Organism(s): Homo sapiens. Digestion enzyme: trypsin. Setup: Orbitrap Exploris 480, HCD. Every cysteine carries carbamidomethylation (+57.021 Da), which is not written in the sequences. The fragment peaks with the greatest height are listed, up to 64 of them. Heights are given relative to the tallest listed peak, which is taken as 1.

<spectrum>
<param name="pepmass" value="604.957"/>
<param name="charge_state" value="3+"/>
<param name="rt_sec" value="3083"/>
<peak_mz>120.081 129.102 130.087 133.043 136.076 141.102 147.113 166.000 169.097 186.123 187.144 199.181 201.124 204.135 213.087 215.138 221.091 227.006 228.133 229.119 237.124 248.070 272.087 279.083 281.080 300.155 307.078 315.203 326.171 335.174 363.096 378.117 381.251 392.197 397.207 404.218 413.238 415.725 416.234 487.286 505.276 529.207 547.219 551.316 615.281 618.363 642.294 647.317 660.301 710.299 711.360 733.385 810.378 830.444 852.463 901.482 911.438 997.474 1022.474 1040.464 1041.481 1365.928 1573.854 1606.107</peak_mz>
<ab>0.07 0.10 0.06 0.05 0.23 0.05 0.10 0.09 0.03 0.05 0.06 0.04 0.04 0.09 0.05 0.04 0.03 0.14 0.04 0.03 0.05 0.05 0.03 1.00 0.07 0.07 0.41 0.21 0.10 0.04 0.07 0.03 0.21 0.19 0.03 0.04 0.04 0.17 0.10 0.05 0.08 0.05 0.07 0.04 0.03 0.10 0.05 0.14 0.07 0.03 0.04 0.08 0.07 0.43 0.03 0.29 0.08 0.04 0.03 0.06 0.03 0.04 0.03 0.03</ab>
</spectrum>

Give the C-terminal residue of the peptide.
Residue: lysine (K).

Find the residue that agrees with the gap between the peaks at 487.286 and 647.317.
The gap equals 160.031 and corresponds to cysteine (C) with carbamidomethylation, which has a residue mass of 160.031.

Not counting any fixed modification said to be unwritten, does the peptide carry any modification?
No reportable modification.

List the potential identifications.
1. SCDLALLETYCATPAK | confident, 99%

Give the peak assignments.
- 129.102: y1-H2O
- 130.087: y1-NH3
- 133.043: immonium C(cam)
- 136.076: immonium Y
- 147.113: y1
- 201.124: y2-NH3
- 248.070: b2
- 300.155: int DLA
- 315.203: y3
- 363.096: b3
- 413.238: int DLAL
- 487.286: y5
- 529.207: b5-H2O
- 547.219: b5
- 642.294: b6-H2O
- 647.317: y6
- 660.301: b6
- 810.378: y7
- 1040.464: y9